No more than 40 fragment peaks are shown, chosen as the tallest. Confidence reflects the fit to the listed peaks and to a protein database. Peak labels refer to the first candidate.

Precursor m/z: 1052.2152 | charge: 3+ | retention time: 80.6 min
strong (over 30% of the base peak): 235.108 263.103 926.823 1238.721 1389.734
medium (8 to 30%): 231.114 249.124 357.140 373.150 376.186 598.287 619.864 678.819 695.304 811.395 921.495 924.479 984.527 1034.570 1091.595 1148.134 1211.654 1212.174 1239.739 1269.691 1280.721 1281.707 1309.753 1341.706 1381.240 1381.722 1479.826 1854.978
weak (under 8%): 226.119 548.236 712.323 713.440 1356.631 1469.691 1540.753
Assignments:
y12: 1238.721
y12^2: 619.864
y13 +A: 1309.753
y18: 1854.978
y19^2 +I: 984.527
y23^2: 1211.654
y27^2: 1389.734
y27^3: 926.823
b2 +DF: 263.103
b3 +I: 376.186
a2: 235.108
PGSD internal: 357.140
Candidate: DFIPGSDQLNVISC[Carbamidomethyl]QGLAPSQGRPGLSLVK via the M+1 peak - 0.55

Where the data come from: Derived from Homo sapiens. Conditions of this sample: material: lung tissue; clinical group: adjacent non-malignant lung tissue; method: nanoLC-MS/MS, Q Exactive Plus, data-dependent, label-free. Fragmentation method: HCD.